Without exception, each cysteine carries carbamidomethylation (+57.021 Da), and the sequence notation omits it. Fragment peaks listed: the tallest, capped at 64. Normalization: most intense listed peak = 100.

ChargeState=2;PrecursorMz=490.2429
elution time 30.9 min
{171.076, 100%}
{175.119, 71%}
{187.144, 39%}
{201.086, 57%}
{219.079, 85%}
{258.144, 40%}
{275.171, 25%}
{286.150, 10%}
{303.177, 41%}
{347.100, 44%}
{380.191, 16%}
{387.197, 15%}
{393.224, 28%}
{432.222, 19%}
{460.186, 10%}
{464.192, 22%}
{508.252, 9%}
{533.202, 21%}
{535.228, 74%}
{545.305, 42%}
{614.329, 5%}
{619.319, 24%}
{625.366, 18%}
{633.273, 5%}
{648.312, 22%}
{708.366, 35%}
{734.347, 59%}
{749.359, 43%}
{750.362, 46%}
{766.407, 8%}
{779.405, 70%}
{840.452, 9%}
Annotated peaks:
175.119,y1
201.086,b2
286.150,y2-NH3
303.177,y2
432.222,y3
545.305,y4
708.366,y5
779.405,y6
Rank 1: AEAYLEQR, very likely, 90%
Precursor mass error: -5.9 ppm | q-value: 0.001 | Source protein: Complement C3 (LOC106605128, A0ABM3ETF7) | Protein positions: 1173-1180 | Species: Salmo salar | Residues whose order the peaks leave open: A1-E2

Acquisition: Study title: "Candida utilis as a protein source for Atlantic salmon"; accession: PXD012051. Origin (species): Salmo salar. Recorded for this sample: material: blood plasma. Proteins were proteolysed with trypsin. The instrument was Q Exactive.